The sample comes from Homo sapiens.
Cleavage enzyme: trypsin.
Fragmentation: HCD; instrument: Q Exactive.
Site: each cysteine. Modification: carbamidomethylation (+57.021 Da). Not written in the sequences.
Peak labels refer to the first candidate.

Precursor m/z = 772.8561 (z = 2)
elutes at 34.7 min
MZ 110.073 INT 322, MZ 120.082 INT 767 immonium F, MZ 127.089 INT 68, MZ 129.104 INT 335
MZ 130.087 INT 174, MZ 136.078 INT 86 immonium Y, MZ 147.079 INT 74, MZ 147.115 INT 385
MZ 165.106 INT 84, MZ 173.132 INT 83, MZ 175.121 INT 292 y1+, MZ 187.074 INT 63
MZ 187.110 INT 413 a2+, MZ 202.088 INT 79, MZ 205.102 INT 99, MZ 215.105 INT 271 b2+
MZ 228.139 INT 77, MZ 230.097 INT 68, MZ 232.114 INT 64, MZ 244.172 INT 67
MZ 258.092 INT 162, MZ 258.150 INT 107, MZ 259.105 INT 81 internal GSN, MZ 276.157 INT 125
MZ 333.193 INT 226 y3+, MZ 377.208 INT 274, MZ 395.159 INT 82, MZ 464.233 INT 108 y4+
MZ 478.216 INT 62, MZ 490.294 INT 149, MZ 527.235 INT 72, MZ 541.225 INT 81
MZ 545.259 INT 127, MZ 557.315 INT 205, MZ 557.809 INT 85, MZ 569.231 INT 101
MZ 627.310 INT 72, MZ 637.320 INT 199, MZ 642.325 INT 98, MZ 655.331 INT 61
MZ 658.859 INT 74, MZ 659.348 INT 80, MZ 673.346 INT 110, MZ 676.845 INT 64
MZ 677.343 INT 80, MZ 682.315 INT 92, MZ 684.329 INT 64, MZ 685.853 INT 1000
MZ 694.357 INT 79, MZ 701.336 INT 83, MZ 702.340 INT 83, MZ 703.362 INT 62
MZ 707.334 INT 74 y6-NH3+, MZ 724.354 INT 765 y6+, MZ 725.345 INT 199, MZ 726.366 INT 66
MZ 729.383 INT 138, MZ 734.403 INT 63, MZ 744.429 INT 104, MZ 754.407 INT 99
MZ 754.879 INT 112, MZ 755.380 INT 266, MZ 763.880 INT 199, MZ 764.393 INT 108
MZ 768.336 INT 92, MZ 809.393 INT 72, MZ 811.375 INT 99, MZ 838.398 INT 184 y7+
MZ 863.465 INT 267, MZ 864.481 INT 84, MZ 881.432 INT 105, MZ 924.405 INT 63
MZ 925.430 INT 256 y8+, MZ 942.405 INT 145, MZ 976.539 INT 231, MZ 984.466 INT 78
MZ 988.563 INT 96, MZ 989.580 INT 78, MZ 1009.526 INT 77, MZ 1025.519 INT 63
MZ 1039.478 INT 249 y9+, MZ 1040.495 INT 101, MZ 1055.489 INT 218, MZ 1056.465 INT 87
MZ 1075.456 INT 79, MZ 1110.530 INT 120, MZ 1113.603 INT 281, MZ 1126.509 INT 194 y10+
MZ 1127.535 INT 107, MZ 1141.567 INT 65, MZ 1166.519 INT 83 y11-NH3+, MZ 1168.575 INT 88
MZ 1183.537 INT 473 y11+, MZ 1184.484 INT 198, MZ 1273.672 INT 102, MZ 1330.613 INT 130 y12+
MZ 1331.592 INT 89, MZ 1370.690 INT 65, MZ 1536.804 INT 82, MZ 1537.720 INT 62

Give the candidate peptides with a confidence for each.
  DVFGSNSNPYMGTR | 99%